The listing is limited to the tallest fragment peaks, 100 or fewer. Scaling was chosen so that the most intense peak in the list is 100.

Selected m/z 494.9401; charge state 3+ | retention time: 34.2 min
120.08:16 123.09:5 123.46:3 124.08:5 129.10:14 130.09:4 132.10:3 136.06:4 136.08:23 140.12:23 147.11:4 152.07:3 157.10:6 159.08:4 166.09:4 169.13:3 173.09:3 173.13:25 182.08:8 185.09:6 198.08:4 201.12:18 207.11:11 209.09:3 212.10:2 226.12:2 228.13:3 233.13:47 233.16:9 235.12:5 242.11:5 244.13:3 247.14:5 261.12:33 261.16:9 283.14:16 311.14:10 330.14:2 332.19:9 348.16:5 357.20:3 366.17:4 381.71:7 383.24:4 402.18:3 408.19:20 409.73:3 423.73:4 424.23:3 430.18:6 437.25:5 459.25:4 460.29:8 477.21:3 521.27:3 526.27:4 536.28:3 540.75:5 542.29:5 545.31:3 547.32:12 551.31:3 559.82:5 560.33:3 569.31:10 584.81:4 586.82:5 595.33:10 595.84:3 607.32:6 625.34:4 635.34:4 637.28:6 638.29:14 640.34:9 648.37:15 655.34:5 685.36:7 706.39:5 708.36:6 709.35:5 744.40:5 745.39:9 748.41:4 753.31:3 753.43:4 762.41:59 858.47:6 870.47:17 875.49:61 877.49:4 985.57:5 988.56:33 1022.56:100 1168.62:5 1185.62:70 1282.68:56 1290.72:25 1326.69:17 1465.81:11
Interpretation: ISPYFINTSKGQK
Certainty: 0.99
Other possibilities: none found
Formula: C68H107N17O20 | Calculated monoisotopic mass: 1481.7878 Da | Precursor mass error: +7.2 ppm | Source protein: 60 kDa heat shock protein, mitochondrial (HSPD1, P10809) | Measured neutral mass: 1481.798 Da | Residues the ladder does not order: G11-Q12
Annotation:
129.10	y1-H2O
130.09	y1-NH3
136.08	imm Y
147.11	y1
157.10	int. SP-CO
173.13	a2
185.09	int. SP
201.12	b2
228.13	int. IN
233.13	int. PY-CO
233.16	int. FI-CO
261.12	int. PY
261.16	int. FI
283.14	int. YF-CO
311.14	int. YF
330.14	int. SPY-H2O
332.19	y3
348.16	int. SPY
381.71	y7++
408.19	int. PYF
424.23	int. YFI
460.29	y4
521.27	int. PYFI
547.32	y5
584.81	y10-NH3++
648.37	y6
685.36	y12++
744.40	y7-H2O
745.39	y7-NH3
762.41	y7
858.47	y8-NH3
875.49	y8
1022.56	y9
1185.62	y10
1282.68	y11

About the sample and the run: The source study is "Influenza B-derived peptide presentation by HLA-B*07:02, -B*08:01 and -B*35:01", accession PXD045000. The biological source of the sample is Homo sapiens. Recorded for this sample: strain: C1R.B*35:01; material: B-lymphoblastoid cells; genotype: transfected with HLA-B*35:01; treatment: uninfected; extract: HLA class I peptides immunopurified with W6/32 antibody; fraction: pool 6. No protease was used to prepare these peptides. Run on Q Exactive.